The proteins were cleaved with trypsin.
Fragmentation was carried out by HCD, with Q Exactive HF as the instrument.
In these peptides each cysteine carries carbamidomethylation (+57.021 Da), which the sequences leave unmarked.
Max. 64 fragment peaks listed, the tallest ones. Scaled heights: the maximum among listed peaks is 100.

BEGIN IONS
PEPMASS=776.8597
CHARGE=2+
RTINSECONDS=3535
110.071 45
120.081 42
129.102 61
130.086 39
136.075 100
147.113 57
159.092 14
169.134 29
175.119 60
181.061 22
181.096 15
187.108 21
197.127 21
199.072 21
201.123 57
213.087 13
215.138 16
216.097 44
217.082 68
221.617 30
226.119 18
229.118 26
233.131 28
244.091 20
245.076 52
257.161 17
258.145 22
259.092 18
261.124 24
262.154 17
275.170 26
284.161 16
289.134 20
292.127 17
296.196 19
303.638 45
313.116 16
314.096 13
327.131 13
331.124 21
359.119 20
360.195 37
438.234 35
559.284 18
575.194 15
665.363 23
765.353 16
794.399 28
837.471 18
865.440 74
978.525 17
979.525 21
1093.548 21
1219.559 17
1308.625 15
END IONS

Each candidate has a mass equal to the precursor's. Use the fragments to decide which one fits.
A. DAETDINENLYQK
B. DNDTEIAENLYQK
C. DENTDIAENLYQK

Option C, DENTDIAENLYQK.

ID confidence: very strong
Fragment ions: 129.102 y1-H2O; 130.086 y1-NH3; 136.075 immonium Y; 147.113 y1; 217.082 a2; 245.076 b2; 257.161 y2-H2O; 258.145 y2-NH3; 275.170 y2; 331.124 a3; 359.119 b3; 438.234 y3; 575.194 b5; 665.363 y5; 794.399 y6; 865.440 y7; 978.525 y8; 979.525 y8 13C; 1093.548 y9; 1308.625 y11